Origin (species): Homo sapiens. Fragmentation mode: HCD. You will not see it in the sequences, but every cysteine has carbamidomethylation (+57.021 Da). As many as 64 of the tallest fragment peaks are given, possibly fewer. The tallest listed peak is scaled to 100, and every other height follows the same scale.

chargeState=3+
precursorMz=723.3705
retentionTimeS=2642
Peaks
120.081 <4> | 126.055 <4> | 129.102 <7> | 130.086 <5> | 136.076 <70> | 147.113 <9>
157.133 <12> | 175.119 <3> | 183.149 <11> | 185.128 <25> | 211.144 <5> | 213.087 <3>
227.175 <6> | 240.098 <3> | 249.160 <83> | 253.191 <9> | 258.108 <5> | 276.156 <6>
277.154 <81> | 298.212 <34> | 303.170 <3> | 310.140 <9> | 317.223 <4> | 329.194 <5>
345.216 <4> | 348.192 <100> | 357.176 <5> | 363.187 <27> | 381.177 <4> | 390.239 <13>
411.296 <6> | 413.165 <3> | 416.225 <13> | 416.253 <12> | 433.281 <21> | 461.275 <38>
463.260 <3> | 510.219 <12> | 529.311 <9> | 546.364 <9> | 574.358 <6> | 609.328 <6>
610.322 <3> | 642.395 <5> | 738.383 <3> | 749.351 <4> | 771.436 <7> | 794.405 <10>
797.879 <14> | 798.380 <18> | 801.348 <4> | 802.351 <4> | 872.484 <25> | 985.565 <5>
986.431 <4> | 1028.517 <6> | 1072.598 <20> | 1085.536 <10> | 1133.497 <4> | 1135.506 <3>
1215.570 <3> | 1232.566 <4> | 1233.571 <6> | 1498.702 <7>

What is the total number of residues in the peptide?
Residues: 20.

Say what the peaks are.
348.192 -> b3, 249.160 -> a2, 277.154 -> b2, 136.076 -> imm. Y, 461.275 -> b4, 298.212 -> internal LAL, 363.187 -> y3, 185.128 -> internal LA, 433.281 -> a4, 798.380 -> y15²⁺+i, 797.879 -> y15²⁺, 510.219 -> internal PPDAE, 157.133 -> internal LA-CO, 183.149 -> internal LP-CO, 794.405 -> y7, 1085.536 -> y10, 147.113 -> y1, 546.364 -> a5, 310.140 -> internal PPD, 129.102 -> y1-H2O, 276.156 -> y2, 411.296 -> internal LALL, 609.328 -> y5, 227.175 -> internal LL, 1028.517 -> y9, 574.358 -> b5, 211.144 -> internal LP, 258.108 -> internal AEG, 130.086 -> y1-NH3, 120.081 -> imm. F, 749.351 -> y14²⁺, 381.177 -> internal PPDA, 413.165 -> internal PDAE, 240.098 -> internal AEG-H2O, 213.087 -> internal PD

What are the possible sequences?
YLALLPPDAEGPHGQFVSEK
Estimated confidence: high
Other candidates: none close